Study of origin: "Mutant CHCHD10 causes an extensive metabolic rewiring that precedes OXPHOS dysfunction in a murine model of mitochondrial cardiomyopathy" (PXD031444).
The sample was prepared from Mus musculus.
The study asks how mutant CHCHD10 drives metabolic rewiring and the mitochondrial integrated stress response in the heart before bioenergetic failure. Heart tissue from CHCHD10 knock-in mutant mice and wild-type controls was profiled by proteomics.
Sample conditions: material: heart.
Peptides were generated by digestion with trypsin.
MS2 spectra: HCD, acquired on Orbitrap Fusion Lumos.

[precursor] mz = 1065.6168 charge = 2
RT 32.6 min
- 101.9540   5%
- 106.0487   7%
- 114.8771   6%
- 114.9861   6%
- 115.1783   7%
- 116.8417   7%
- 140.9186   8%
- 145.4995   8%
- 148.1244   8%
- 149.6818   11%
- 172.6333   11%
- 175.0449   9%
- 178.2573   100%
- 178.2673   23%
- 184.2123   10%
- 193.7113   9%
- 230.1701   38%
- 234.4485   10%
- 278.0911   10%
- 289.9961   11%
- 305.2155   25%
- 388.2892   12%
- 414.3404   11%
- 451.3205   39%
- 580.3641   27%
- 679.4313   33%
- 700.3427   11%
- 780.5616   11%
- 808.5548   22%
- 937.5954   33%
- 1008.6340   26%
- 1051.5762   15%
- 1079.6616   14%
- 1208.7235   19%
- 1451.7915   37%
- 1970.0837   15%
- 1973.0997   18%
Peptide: [TMTpro]-AK[TMTpro]EAAEQDVEK[TMTpro] (0.99)
Elemental formula: C74[13C]21H159N17[15N]6O30; Monoisotopic mass: 2129.2150 Da
Peak annotations: 305.2155 [cleaved tag]; 451.3205 [y1]; 580.3641 [y2]; 679.4313 [y3]; 780.5616 [a2]; 808.5548 [b2]; 937.5954 [b3]; 1008.6340 [b4]; 1079.6616 [b5]; 1208.7235 [b6]; 1451.7915 [b8]